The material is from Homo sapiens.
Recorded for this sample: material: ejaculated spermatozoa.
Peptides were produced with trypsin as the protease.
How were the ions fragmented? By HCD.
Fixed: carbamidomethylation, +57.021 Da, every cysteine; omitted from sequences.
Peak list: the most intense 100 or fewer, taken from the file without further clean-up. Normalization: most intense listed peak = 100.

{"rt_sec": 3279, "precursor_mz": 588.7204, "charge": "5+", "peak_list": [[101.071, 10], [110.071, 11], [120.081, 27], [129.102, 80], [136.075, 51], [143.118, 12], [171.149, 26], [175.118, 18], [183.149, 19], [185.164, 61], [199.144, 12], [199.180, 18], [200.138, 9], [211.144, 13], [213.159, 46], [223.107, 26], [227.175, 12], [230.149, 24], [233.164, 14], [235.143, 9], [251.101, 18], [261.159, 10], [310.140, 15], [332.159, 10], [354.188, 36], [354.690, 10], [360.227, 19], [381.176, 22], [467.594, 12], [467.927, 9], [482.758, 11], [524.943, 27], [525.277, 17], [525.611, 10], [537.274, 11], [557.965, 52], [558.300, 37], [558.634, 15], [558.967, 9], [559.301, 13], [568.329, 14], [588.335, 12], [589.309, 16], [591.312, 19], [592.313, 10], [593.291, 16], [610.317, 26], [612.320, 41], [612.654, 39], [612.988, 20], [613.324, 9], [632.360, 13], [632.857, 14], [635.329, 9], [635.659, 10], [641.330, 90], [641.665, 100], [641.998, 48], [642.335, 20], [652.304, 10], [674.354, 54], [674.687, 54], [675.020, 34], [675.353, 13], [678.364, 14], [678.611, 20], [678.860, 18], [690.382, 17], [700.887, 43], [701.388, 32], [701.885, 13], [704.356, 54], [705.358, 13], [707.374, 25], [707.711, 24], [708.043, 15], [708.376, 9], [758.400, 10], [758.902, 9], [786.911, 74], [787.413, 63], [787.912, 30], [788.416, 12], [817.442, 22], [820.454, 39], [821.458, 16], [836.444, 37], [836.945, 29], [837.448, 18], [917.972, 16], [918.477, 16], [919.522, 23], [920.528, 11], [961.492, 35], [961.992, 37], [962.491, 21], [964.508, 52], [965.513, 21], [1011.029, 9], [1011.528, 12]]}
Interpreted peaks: y1 +R at 175.118, y10 2+ at 568.329, y11 2+ +Q at 632.360, y12 2+ +H at 700.887, y12 3+ at 467.594, y13 2+ +D at 758.400, y14 2+ +G at 786.911, y14 3+ at 524.943, y15 2+ +V at 836.444, y15 3+ at 557.965, y16 2+ +Y at 917.972, y16 3+ at 612.320, y17 2+ +S at 961.492, y17 3+ at 641.330, y18 2+ +V at 1011.029, y18 3+ at 674.354, b2 +TK at 230.149, b6 at 610.317, b7 +P at 707.374, b7 2+ at 354.188, b8 +I at 820.454, b9 +V at 919.522, b6-NH3 at 593.291, int. VV-CO at 171.149, int. PI-CO at 183.149, int. IV-CO at 185.164, int. VV at 199.144, int. PI at 211.144, int. IV at 213.159, int. SY-CO at 223.107, int. SY at 251.101, int. PPD at 310.140, int. PPDA at 381.176, int. PPDAPI at 591.312, imm(Q) at 101.071, imm(H) at 110.071, imm(Y) at 136.075, b7 2+ M+1 at 354.690, y12 3+ M+1 at 467.927, y14 3+ M+1 at 525.277, y14 3+ M+2 at 525.611, y15 3+ M+1 at 558.300, y15 3+ M+2 at 558.634, y15 3+ M+3 at 558.967, int. PPDAPI M+1 at 592.313, y16 3+ M+1 at 612.654, y16 3+ M+2 at 612.988, y16 3+ M+3 at 613.324, y11 2+ M+1 at 632.857, y17 3+ M+1 at 641.665, y17 3+ M+2 at 641.998, y17 3+ M+3 at 642.335, y18 3+ M+1 at 674.687, y18 3+ M+2 at 675.020, y18 3+ M+3 at 675.353, y12 2+ M+1 at 701.388, y12 2+ M+2 at 701.885, b7 M+1 at 708.376, y13 2+ M+1 at 758.902, y14 2+ M+1 at 787.413, y14 2+ M+2 at 787.912, y14 2+ M+3 at 788.416, b8 M+1 at 821.458, y15 2+ M+1 at 836.945, y15 2+ M+2 at 837.448, y16 2+ M+1 at 918.477, b9 M+1 at 920.528, y17 2+ M+1 at 961.992, y17 2+ M+2 at 962.491, y18 2+ M+1 at 1011.528
Possible peptides:
#1 TKPPDAPIVVSYVGDHQALVHRPGMVR, 99%
PTMs: none; Formula: C131H211N39O36S; Calculated monoisotopic mass: 2938.5600 Da; Error: +1.9 ppm; Bonds covered: 14 of 26; Measured neutral mass: 2938.566 Da; Order not shown by the fragments: T1-K2, P3-A6, A18-V26